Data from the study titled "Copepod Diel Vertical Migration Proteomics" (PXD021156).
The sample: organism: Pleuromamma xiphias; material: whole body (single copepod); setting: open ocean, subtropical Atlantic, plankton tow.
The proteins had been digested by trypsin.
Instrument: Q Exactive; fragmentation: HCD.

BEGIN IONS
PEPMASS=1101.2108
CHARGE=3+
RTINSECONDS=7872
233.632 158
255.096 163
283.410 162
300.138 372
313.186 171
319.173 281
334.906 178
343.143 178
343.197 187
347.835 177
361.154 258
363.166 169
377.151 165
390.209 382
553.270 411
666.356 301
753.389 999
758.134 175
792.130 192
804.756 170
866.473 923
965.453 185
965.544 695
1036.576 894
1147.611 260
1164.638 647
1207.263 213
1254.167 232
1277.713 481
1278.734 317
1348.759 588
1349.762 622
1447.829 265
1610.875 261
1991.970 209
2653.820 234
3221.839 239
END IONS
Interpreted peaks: 319.17: y3; 390.21: y4; 553.27: y5; 666.36: y6; 753.39: y7; 866.47: y8; 965.54: y9; 1036.58: y10; 1164.64: y11; 1277.71: y12; 1348.76: y13; 1447.83: y14; 1610.88: y15; 361.15: b3; 1147.61: y11-NH3; 343.14: b3-H2O; 300.14: int MPA; 313.19: int AIQ; 343.20: int TQI; 363.17: int TFN; 1349.76: y13 13C
Interpretation: MTQIM(ox)FETFNMPAMYVAIQAVLSLYASGR selected as M+2
ID confidence: unlikely, 35%
Close rivals: MTQIMFETFNM(ox)PAMYVAIQAVLSLYASGR selected as M+2 - unlikely, 35%; MTQIMFETFNMPAM(ox)YVAIQAVLSLYASGR selected as M+2 - unlikely, 25%
Same sequence; the site is what is uncertain.
Measured neutral mass: 3300.611 Da (M+2 peak)